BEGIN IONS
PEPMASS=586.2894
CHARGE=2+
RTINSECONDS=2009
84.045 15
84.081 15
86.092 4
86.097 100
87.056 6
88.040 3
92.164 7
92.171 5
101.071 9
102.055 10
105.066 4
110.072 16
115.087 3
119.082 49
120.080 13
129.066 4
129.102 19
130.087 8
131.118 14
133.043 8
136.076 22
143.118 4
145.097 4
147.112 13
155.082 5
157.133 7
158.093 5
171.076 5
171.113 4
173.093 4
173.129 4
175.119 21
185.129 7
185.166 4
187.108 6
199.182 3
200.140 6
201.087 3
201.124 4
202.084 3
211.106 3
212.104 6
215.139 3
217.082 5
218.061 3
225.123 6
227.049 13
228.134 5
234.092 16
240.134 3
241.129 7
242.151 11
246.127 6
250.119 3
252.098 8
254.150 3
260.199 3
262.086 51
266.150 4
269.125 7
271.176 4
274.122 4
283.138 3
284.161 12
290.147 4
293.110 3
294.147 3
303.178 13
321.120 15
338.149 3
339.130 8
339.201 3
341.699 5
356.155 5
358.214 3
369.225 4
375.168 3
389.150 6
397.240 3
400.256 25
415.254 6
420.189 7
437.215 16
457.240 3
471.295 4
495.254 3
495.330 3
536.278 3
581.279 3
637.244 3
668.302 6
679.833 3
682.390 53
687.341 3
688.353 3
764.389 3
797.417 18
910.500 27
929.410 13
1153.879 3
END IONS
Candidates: {"TC(+57.02)LDPNAPGVK": "good"}
Elemental formula: C49H82N14O17S; Theoretical neutral mass: 1170.5703 Da; Precursor mass error: -5.2 ppm; Intensity explained: 44%; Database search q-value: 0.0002; Order not fixed by the main ion series: T1-C2, P5-N6, P8-V10
Interpreted peaks: immonium K-NH3 at 84.081 | immonium L/I at 86.097 | immonium N at 87.056 | immonium D at 88.040 | y1-H2O at 129.102 | y1-NH3 at 130.087 | immonium C(cam) at 133.043 | y1 at 147.112 | a2 at 234.092 | int. PGV at 254.150 | b2 at 262.086 | int. PNA at 283.138 | y7²⁺ at 341.699 | b3 at 375.168 | int. C(+57.02)LD at 389.150 | y4 at 400.256 | int. PNAPG at 437.215 | y5 at 471.295 | y7 at 682.390 | y8 at 797.417 | y9 at 910.500

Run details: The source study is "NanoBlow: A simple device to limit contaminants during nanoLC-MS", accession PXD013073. Material from Mus musculus was analysed. The sample: material: brain tryptic digest; dose: 100 ng peptide injected. Enzyme: trypsin. Instrument and fragmentation method: Q Exactive, HCD.